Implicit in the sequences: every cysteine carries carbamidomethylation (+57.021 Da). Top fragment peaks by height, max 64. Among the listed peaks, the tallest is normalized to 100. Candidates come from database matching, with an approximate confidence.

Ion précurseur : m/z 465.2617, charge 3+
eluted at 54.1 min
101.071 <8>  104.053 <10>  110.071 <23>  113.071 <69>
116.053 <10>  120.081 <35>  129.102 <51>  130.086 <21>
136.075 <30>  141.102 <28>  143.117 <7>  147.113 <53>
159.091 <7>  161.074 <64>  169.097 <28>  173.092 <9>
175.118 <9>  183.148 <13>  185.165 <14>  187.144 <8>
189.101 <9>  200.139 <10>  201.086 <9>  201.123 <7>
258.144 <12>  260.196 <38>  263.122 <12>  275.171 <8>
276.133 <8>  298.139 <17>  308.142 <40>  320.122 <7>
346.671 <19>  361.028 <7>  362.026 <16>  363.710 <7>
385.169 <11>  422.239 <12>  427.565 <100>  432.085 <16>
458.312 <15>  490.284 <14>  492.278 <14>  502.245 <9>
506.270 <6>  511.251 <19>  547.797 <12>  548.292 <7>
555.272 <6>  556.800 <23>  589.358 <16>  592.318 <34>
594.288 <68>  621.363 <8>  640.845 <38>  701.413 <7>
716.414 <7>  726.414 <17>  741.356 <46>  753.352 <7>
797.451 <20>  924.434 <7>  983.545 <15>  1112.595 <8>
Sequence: IPAESVAHVTELK (0.99)
Formula: C62H104N16O20; Mass error: +1.4 ppm; Share of listed intensity explained: 44%; Backbone bonds with an ion: 10 of 12; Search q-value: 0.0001; Source protein: Uncharacterized protein (Mp_4g05140, A0AAF6B6J3); Protein's organism: Marchantia polymorpha
Peak assignments:
147.113 → y1
260.196 → y2
490.284 → y4
589.358 → y5
726.414 → y6
363.710 → y6²⁺
797.451 → y7
983.545 → y9
492.278 → y9²⁺
1112.595 → y10
556.800 → y10²⁺
592.318 → y11²⁺
640.845 → y12²⁺
427.565 → y12³⁺
129.102 → y1-H2O
130.086 → y1-NH3
547.797 → y10-H2O²⁺
548.292 → y10-NH3²⁺
183.148 → a2
258.144 → SVA internal
298.139 → PAE internal
385.169 → PAES internal
555.272 → PAESVA internal
110.071 → immonium H

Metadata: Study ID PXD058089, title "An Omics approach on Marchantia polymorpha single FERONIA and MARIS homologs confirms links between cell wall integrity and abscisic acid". Species of origin: Marchantia polymorpha. Conditions of this sample: run type: fraction series; material: thallus with rhizoids; pooled conditions: Tak-1, Tak-2, Mpfer-1, Mpmri-1; extract: strong cation exchange fractionation; fraction: SCX fraction 7. Cleavage enzyme: trypsin. For these measurements the instrument was Q Exactive Plus and fragmentation was done by HCD.